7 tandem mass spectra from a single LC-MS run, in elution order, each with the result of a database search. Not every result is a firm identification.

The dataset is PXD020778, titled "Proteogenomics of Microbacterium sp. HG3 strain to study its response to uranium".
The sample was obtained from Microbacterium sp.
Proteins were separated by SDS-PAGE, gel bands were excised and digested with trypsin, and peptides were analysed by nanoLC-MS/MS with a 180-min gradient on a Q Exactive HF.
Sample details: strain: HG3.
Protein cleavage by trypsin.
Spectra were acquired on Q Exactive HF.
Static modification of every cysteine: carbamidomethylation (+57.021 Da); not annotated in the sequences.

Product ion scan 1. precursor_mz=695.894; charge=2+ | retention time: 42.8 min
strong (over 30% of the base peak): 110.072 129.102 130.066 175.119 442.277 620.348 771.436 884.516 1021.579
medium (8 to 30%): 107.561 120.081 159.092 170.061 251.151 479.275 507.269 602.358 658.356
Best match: AGLGAHLITDAPVR
Reliability: 90%
Runners-up: none close
Explained intensity: 69%
Annotated peaks:
442.277	y4
884.516	y8
771.436	y7
1021.579	y9
110.072	imm. H
175.119	y1
620.348	b7
658.356	y6
251.151	HL internal
507.269	b6
479.275	a6

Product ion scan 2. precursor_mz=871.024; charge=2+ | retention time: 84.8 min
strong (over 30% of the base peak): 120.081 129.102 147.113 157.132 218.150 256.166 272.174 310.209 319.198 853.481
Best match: LREAGNLVPVLFLTAK
Reliability: 90%
Runners-up: none close
Explained intensity: 68%
Annotated peaks:
853.481	b8
120.081	imm. F
129.102	y1-H2O
147.113	y1
218.150	y2
319.198	y3

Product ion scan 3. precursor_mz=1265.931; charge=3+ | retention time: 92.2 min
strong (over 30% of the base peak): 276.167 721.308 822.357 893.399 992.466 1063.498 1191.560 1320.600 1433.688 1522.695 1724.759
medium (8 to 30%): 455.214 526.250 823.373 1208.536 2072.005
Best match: SHLHTDGFQNASQVSDPEIDALLEQAVATSDQDTR
Reliability: 90%
Runners-up: none close
Explained intensity: 98%
Annotated peaks:
893.399	y8
992.466	y9
276.167	y2
1724.759	b16
1320.600	y12
1433.688	y13
822.357	y7
1191.560	y11
1063.498	y10
1522.695	b14
721.308	y6
1208.536	b11
455.214	DPEI internal
2072.005	y19
526.250	PEIDA internal

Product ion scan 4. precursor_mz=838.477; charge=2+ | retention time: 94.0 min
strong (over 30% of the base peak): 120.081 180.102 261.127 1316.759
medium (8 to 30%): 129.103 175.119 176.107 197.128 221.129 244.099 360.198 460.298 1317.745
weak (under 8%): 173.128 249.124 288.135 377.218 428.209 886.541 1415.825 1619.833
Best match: IM[Oxidation]VPSFVNQGIITLK
Reliability: 60%
Runners-up: none close
Annotated peaks:
261.127	b2
1316.759	y12
120.081	imm. F
129.103	y1-H2O
360.198	b3
197.128	b2-CH4SO
1415.825	y13
886.541	y8

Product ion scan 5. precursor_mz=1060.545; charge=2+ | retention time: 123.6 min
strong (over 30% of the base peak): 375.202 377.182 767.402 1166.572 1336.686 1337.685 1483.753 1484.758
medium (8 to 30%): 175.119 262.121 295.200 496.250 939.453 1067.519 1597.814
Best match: YVNFLFGLVQGDLGTYSAR
Reliability: 99%
Runners-up: none close
Explained intensity: 94%
Annotated peaks:
1484.758	y14 isotope
1337.685	y13 isotope
377.182	b3
1483.753	y14
1336.686	y13
1166.572	y11
767.402	y7
375.202	NFL internal
262.121	NF internal
1067.519	y10
175.119	y1
939.453	y9
496.250	y4

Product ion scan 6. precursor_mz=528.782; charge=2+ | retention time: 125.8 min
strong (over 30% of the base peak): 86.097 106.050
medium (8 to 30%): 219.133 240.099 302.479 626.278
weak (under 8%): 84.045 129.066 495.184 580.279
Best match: RPDARQGGIS
Reliability: 60%
Runners-up: none close
Annotated peaks:
86.097	imm. L/I
106.050	y1
219.133	y2
84.045	imm. Q-NH3

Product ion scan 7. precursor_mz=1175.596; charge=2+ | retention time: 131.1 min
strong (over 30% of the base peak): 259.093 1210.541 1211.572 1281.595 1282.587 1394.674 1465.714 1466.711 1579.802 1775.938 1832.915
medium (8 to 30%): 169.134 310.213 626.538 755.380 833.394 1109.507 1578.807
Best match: EEIFGPVLAIATFETEEEAVR
Reliability: 90%
Runners-up: none close
Explained intensity: 60% | Protein: NAD-dependent succinate-semialdehyde dehydrogenase (NMQ05_14295, A0ACD4B3R4)
Annotated peaks:
1466.711	y13 isotope
1465.714	y13
259.093	b2
1281.595	y11
1394.674	y12
1210.541	y10
1109.507	y9
1578.807	y14
833.394	y7
310.213	PVL internal